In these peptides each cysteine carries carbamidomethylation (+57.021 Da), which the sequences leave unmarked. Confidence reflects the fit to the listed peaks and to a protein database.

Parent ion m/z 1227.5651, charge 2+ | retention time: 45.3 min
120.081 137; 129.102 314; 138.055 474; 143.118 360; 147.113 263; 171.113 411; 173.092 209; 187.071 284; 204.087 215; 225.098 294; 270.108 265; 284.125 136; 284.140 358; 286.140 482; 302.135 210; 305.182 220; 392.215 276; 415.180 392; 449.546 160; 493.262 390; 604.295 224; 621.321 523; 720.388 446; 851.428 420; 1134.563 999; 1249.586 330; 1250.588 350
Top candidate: GLDATEAGEDFVDPWMVQTSSAK
Reliability: confident
Modified residues: none; Chemical formula: C106H160N26O39S; Matched intensity: 85%; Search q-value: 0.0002; Organism: Equus caballus
Ions assigned:
120.08,immonium F
129.10,y1-18
143.12,a2
147.11,y1
171.11,b2
173.09,int. AT
187.07,int. DA
284.13,int. ATE-18
284.14,int. PW
286.14,b3
302.14,int. ATE
305.18,y3
392.22,y4
415.18,int. PWM
493.26,y5
604.30,y6-17
621.32,y6
720.39,y7
851.43,y8
1134.56,y10
1249.59,y11
1250.59,y11 isotope

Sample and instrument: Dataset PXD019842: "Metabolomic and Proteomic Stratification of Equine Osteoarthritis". In terms of species, the sample is from Equus caballus. Protein cleavage by trypsin. Spectra from Q Exactive.